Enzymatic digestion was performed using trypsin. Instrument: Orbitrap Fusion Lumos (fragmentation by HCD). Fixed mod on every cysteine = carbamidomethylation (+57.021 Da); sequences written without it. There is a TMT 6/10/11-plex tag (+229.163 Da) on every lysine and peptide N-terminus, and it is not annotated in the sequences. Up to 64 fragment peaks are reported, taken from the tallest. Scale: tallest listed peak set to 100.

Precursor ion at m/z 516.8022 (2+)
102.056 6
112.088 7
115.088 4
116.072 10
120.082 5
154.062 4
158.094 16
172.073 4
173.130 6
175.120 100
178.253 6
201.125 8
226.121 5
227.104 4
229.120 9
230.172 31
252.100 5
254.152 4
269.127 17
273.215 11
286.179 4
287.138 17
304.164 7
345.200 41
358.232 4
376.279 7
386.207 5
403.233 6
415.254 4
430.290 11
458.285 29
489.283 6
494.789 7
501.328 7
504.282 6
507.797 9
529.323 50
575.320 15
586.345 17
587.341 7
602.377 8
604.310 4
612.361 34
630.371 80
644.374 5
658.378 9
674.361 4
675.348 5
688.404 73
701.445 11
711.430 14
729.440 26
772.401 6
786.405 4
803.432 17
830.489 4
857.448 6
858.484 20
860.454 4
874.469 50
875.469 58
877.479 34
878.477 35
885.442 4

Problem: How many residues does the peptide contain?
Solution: The peptide is 7 residues long.

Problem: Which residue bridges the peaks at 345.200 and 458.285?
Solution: The distance between the peaks is 113.085, which fits the residue mass of leucine or isoleucine (L/I), 113.084.

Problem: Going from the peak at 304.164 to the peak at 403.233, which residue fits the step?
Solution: It works out to 99.069, which fits valine (V) (residue mass 99.068).

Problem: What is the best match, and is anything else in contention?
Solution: DLATVER [very high]

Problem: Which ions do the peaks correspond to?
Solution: 175.120 is y(1); 630.371 is b(4); 688.404 is y(6); 529.323 is b(3); 345.200 is b(1); 612.361 is b(4)-H2O; 230.172 is intact tag; 458.285 is b(2); 729.440 is b(5); 858.484 is b(6); 287.138 is y(2)-NH3; 158.094 is y(1)-NH3; 575.320 is y(5); 711.430 is b(5)-H2O; 430.290 is a(2); 701.445 is a(5); 229.120 is int. VE; 507.797 is parent-H2O++; 602.377 is a(4); 201.125 is int. TV; 304.164 is y(2); 112.088 is R-NH3 immonium; 501.328 is a(3); 504.282 is y(4); 102.056 is E immonium; 173.130 is int. TV-CO; 403.233 is y(3); 386.207 is y(3)-NH3; 830.489 is a(6); 286.179 is int. LAT

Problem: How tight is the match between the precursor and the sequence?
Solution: Theory gives m/z 516.7980; the error is then +8.2 ppm.